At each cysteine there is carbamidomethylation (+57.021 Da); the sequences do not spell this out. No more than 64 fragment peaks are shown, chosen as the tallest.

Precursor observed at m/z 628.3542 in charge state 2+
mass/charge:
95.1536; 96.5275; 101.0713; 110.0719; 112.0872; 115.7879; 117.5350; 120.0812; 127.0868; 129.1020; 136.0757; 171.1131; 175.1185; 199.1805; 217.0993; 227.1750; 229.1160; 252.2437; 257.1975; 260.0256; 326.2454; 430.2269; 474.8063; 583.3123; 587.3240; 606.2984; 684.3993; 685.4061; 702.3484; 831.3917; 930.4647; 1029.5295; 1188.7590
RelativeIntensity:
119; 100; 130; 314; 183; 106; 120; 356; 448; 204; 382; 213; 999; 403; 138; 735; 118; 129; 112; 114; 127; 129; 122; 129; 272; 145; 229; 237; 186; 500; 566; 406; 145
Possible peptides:
  LLVVEDNALNR [firm, 99%]
Molecular formula: C54H94N16O18 | Theoretical neutral mass: 1254.6932 Da | Backbone bonds with an ion: 6 of 10
Peak labels: 112.0872: imm(R-NH3), 175.1185: y1, 199.1805: a2, 227.1750: b2, 229.1160: internal VE, 326.2454: b3, 587.3240: y5, 702.3484: y6, 831.3917: y7, 930.4647: y8, 1029.5295: y9

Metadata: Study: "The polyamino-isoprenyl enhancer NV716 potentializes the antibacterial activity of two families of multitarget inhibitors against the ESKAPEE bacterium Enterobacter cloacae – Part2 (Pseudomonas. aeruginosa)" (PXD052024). Organism(s): Pseudomonas aeruginosa BWHPSA046. The sample: strain: PAO1; material: total cell lysate; extract: streptavidin enrichment of desthiobiotin-clicked proteins. Digestion enzyme: trypsin. Which instrument? Q Exactive Plus. The software merged each recognised isotope cluster into one peak at charge 1.